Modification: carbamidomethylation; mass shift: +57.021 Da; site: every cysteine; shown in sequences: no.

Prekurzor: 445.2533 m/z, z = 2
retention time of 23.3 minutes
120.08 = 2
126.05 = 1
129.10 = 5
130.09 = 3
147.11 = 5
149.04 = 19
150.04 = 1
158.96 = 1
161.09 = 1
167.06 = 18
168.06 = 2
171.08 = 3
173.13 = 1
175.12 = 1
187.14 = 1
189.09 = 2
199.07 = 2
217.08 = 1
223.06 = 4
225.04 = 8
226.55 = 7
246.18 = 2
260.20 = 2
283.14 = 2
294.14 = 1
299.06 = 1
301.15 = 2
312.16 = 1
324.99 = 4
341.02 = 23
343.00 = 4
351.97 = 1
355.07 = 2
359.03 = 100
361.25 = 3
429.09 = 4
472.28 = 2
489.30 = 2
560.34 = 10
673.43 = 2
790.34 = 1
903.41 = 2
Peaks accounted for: y1 at 147.11; y2 at 260.20; y3 at 361.25; y4 at 489.30; y5 at 560.34; y6 at 673.43; b2 at 217.08; y1-H2O at 129.10; y1-NH3 at 130.09; y4-NH3 at 472.28; b2-H2O at 199.07; b3-H2O at 312.16; a2 at 189.09
Assignment: ESIAQTIK (probable, 90%)
PTMs: none; Elemental formula: C38H68N10O14; Error: +0.4 ppm; Cleavages seen: 6 of 7; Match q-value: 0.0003; Protein: NAD-specific glutamate dehydrogenase (FOMPIDRAFT_1023833, S8E6H1); Precursor neutral mass: 888.492 Da; Order not shown by the fragments: E1-S2

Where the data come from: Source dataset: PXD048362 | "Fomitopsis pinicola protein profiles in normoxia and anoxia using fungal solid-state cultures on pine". Species: Fomitopsis pinicola. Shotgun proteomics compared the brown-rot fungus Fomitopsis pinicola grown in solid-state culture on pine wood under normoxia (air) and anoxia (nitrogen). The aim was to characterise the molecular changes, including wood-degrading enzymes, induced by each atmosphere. Peptides were generated by digestion with trypsin. Analysis was carried out on Orbitrap Exploris 480.